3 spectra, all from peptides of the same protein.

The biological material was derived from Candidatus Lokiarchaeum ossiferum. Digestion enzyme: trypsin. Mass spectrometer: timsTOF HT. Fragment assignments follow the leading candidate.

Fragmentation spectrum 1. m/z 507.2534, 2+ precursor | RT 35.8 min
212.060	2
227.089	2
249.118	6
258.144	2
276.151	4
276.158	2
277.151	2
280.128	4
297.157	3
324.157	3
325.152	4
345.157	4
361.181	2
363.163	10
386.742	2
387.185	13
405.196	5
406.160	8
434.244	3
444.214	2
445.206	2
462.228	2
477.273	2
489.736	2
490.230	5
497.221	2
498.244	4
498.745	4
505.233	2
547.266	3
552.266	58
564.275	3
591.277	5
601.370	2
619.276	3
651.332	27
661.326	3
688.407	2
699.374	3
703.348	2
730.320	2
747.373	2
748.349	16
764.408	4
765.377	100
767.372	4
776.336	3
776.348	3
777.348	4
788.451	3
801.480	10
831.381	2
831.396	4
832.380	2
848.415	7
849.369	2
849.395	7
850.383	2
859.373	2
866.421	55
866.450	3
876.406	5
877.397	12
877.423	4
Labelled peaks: 276.158 = y2+ +EK | 405.196 = y3+ +E | 552.266 = y4+ +F | 651.332 = y5+ +V | 765.377 = y6+ +N | 866.421 = y7+ +T | 363.163 = b3+ +FTN | 462.228 = b4+ +V | 258.144 = y2-H2O+ | 387.185 = y3-H2O+ | 747.373 = y6-H2O+ | 748.349 = y6-NH3+ | 848.415 = y7-H2O+ | 849.395 = y7-NH3+ | 345.157 = b3-H2O+ | 445.206 = b4-NH3+ | 849.369 = b7-H2O+ | 498.244 = parent-H2O++ | 498.745 = parent-NH3++ | 406.160 = int. FEE | 490.230 = int. NVFE
Assignment: FTNVFEEK
Est. probability: 99%

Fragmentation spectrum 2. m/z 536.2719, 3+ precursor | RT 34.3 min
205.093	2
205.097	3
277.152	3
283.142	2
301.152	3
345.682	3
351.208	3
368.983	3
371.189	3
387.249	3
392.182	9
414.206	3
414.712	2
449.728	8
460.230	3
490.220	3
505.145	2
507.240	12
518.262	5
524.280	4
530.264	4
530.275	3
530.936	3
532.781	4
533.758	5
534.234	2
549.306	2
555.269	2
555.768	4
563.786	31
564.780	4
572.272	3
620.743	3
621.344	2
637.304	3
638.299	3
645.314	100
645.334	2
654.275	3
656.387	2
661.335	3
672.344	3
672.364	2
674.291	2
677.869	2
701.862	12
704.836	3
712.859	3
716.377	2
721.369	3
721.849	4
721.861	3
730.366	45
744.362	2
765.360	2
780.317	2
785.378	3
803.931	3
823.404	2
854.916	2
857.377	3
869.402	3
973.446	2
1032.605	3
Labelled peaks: 345.682 = y5++ | 414.206 = y6++ +H | 449.728 = y7++ +A | 507.240 = y8++ +D | 563.786 = y9++ +I | 645.314 = y10++ +Y | 701.862 = y11++ +I | 730.366 = y12++ +G | 205.097 = b2+ +FG | 572.272 = y4-NH3+ | 672.344 = y5-H2O+ | 555.269 = y9-NH3++ | 721.369 = y12-H2O++ | 721.849 = y12-NH3++ | 530.264 = parent-H2O+++ | 277.152 = int. IY | 392.182 = int. YID
Assignment: FGIYIDAHTREER
Est. probability: 99%

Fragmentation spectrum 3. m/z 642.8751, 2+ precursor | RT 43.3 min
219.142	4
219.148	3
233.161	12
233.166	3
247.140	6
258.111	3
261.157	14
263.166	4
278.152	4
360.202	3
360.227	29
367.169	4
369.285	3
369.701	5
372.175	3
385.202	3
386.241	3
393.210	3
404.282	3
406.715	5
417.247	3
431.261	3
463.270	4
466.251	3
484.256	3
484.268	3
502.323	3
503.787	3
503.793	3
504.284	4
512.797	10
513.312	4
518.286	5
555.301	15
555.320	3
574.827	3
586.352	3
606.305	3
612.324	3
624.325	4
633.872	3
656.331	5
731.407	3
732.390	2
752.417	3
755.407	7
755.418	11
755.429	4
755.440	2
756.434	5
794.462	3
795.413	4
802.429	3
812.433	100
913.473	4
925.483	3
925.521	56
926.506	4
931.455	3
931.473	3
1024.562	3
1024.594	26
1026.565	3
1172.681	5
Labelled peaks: 484.268 = y4+ | 555.301 = y5+ +A | 755.418 = y7+ +LS | 812.433 = y8+ +G | 406.715 = y8++ | 925.521 = y9+ +I | 463.270 = y9++ | 1024.594 = y10+ +V | 512.797 = y10++ | 261.157 = b2+ +IF | 360.227 = b3+ +V | 466.251 = y4-H2O+ | 624.325 = y6-H2O+ | 369.701 = y7-NH3++ | 795.413 = y8-NH3+ | 503.793 = y10-H2O++ | 504.284 = y10-NH3++ | 233.166 = a2+ | 633.872 = parent-H2O++ | 417.247 = int. FVIG
Assignment: IFVIGLSAAHTR
Est. probability: 99%

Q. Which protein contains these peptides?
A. Response regulator (NEF87_001210, A0ABY6HN35).

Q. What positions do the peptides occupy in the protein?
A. FTNVFEEK (24-31), IFVIGLSAAHTR (83-94), FGIYIDAHTREER (95-107).

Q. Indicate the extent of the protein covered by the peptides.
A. The coverage comes to 33 of 152 residues, or 22%.